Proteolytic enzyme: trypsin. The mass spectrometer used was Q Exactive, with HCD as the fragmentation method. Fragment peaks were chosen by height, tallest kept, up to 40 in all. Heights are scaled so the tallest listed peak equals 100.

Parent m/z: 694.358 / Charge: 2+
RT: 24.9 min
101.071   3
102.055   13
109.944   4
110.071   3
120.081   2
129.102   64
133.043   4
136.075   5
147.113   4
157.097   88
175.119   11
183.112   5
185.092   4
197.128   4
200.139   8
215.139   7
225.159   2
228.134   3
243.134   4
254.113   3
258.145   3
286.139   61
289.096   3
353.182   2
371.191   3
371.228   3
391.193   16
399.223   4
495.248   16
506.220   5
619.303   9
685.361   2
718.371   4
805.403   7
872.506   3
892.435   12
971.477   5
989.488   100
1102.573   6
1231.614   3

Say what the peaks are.
175.119 y1 +R, 391.193 y3 +SE, 506.220 y4 +D, 619.303 y5 +I, 718.371 y6 +V, 805.403 y7 +S, 892.435 y8 +S, 989.488 y9 +P, 495.248 y9²⁺, 1102.573 y10 +L, 1231.614 y11 +E, 157.097 b2 +GV, 286.139 b3 +E, 399.223 b4 +L, 971.477 y9-H2O, 129.102 a2, 258.145 a3, 371.228 a4, 185.092 int. PS, 215.139 int. EL-CO, 243.134 int. EL, 371.191 int. PSSV, 102.055 imm(E)

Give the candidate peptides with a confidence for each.
* GVELPSSVIDSER, 99%

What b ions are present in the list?
b2, b3 and b4.